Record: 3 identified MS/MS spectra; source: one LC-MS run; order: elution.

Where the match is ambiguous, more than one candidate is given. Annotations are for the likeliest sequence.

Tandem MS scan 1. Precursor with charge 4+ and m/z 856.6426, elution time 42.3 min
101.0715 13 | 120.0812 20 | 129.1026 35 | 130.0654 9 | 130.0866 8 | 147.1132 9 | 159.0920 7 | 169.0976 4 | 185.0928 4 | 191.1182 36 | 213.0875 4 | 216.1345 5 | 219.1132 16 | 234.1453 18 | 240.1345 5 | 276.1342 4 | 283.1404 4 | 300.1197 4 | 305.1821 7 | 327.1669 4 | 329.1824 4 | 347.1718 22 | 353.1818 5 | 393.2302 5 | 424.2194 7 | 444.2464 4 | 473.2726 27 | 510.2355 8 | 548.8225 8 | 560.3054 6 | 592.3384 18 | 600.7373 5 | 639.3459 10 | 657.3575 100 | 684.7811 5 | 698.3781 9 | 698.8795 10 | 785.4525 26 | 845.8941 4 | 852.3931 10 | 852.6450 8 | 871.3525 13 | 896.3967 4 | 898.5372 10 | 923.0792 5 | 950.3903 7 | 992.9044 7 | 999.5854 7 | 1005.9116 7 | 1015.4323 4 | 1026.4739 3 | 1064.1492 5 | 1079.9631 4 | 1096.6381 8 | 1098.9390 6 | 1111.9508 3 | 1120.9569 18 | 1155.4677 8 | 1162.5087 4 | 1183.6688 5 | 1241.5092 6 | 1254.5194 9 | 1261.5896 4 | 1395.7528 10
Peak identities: 147.1132 (y1 +K), 234.1453 (y2 +S), 305.1821 (y3 +A), 473.2726 (y5 +PA), 560.3054 (y6 +S), 657.3575 (y7 +P), 329.1824 (y7^2), 785.4525 (y8 +K), 393.2302 (y8^2), 898.5372 (y9 +I), 999.5854 (y10 +T), 1096.6381 (y11 +P), 548.8225 (y11^2), 1183.6688 (y12 +S), 592.3384 (y12^2), 1395.7528 (y14 +PD), 698.3781 (y14^2), 1026.4739 (y28^3), 219.1132 (b2 +AF), 347.1718 (b3 +Q), 510.2355 (b4 +Y), 600.7373 (b10^2), 871.3525 (b15^2), 1120.9569 (b19^2), 923.0792 (b24^3), 1064.1492 (b29^3), 129.1026 (y1-18), 130.0866 (y1-17), 216.1345 (y2-18), 639.3459 (y7-18), 1005.9116 (b17-18^2), 1111.9508 (b19-18^2), 1155.4677 (b20-18^2), 1254.5194 (b22-18^2), 191.1182 (a2), 852.3931 (p-17^4), 169.0976 (internal-PA), 185.0928 (internal-SP), 213.0875 (internal-PD), 240.1345 (internal-PAA), 276.1342 (internal-FQ), 283.1404 (internal-PAN), 300.1197 (internal-PDS), 327.1669 (internal-SPAA), 353.1818 (internal-PSPA), 424.2194 (internal-PSPAA), 101.0715 (imm Q), 120.0812 (imm F), 159.0920 (imm W), 698.8795 (y14^2 M+1), 852.6450 (p-17^4 M+1)
Leading candidate: AFQYVETHGEVC[Carbamidomethyl]PANWTPDSPTIKPSPAASK, carrying a calcium ion in place of two protons (+37.947 Da) at an undetermined site (90%)
From protein: Thioredoxin-dependent peroxide reductase, mitochondrial (PRDX3, P30048) | Neutral mass: 3422.541 Da

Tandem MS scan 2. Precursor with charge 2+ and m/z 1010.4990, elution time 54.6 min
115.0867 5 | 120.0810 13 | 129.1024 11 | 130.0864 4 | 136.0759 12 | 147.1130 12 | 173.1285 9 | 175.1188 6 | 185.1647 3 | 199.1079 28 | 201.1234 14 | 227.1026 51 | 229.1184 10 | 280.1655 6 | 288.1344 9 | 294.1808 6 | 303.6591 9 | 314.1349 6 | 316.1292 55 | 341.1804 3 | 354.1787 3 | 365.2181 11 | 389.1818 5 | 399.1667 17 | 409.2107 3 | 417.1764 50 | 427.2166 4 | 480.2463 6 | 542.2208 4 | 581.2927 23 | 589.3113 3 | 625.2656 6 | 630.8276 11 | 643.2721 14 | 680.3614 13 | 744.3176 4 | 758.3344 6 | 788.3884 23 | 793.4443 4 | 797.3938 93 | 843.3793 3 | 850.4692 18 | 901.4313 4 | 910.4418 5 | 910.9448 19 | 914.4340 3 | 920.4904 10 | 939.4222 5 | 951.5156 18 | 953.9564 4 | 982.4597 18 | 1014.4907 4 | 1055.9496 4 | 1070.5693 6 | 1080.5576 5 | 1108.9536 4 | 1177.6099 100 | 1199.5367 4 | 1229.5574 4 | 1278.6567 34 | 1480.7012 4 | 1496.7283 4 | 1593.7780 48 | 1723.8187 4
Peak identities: 147.1130 (y1 +K), 294.1808 (y2 +F), 365.2181 (y3 +A), 480.2463 (y4 +D), 581.2927 (y5 +T), 680.3614 (y6 +V), 793.4443 (y7 +L), 850.4692 (y8 +G), 951.5156 (y9 +T), 1080.5576 (y10 +E), 1177.6099 (y11 +P), 589.3113 (y11^2), 1278.6567 (y12 +T), 1496.7283 (y13 +W[Dioxidation]), 1593.7780 (y14 +P), 797.3938 (y14^2), 910.4418 (y16^2 +PE), 953.9564 (y17^2 +S), 201.1234 (b2 +LS), 427.2166 (b4 +PE), 129.1024 (y1-18), 130.0864 (y1-17), 630.8276 (y12-18^2), 788.3884 (y14-18^2), 901.4313 (y16-18^2), 280.1655 (b3-18), 409.2107 (b4-18), 173.1285 (a2), 199.1079 (internal-TP), 227.1026 (internal-PE), 288.1344 (internal-PW[Dioxidation]-28), 314.1349 (internal-SPE), 316.1292 (internal-PW[Dioxidation]), 399.1667 (internal-PW[Dioxidation]T-18), 417.1764 (internal-PW[Dioxidation]T), 542.2208 (internal-PEPW[Dioxidation]), 643.2721 (internal-PEPW[Dioxidation]T), 744.3176 (internal-PW[Dioxidation]TPET), 120.0810 (imm F)
Leading candidate: LSPEPW[Dioxidation]TPETGLVTDAFK (90%)
Error: -0.1 ppm | Matched intensity: 82% | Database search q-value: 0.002 | Neutral mass: 2018.983 Da

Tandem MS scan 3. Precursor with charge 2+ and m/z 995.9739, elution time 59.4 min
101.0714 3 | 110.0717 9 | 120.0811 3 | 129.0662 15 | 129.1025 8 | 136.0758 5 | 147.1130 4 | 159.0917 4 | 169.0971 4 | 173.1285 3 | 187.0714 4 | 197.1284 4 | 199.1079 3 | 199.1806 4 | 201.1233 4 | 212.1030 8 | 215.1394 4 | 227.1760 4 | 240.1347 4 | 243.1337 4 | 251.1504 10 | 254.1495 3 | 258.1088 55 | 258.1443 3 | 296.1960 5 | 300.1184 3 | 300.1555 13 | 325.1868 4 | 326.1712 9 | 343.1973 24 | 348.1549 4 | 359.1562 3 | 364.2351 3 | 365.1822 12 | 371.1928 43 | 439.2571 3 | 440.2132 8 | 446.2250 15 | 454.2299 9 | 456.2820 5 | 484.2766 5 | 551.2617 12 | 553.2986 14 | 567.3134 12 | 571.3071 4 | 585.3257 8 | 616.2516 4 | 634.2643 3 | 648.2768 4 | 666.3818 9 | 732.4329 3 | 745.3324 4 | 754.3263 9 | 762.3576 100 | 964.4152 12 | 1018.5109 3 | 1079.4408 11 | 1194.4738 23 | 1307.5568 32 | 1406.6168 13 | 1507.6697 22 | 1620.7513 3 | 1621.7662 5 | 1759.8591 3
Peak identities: 147.1130 (y1 +K), 365.1822 (y2 +W[Dioxidation]), 551.2617 (y3 +W), 762.3576 (y5 +PN), 964.4152 (y7 +SD), 1079.4408 (y8 +D), 1194.4738 (y9 +D), 1307.5568 (y10 +L), 1406.6168 (y11 +V), 1507.6697 (y12 +T), 1620.7513 (y13 +I), 129.0662 (b2 +AG), 258.1088 (b3 +E), 371.1928 (b4 +I), 484.2766 (b5 +I), 585.3257 (b6 +T), 129.1025 (y1-18), 348.1549 (y2-17), 648.2768 (y4-17), 745.3324 (y5-17), 567.3134 (b6-18), 666.3818 (b7-18), 101.0714 (a2), 343.1973 (a4), 456.2820 (a5), 173.1285 (internal-TV-28), 187.0714 (internal-GE), 197.1284 (internal-IT-18), 199.1806 (internal-II-28), 201.1233 (internal-TV), 212.1030 (internal-PN), 215.1394 (internal-IT), 227.1760 (internal-II), 243.1337 (internal-EI), 300.1184 (internal-SDP), 300.1555 (internal-GEI), 616.2516 (internal-PNWW[Dioxidation]), 159.0917 (imm W), 1621.7662 (y13 M+1)
Leading candidate: AGEIITVLDDSDPNWW[Dioxidation]K (90%)
Error: +0.6 ppm | Matched intensity: 78% | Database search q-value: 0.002 | From protein: Signal transducing adapter molecule 1 (STAM, Q92783) | Neutral mass: 1989.933 Da

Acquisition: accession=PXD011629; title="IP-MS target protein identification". Experimental condition: material: SDS-PAGE gel band of immunoprecipitate; treatment: immunoprecipitation with monoclonal antibody; extract: antibody pull-down, in-gel digest. Digestion was done with trypsin. The fragments were produced by HCD.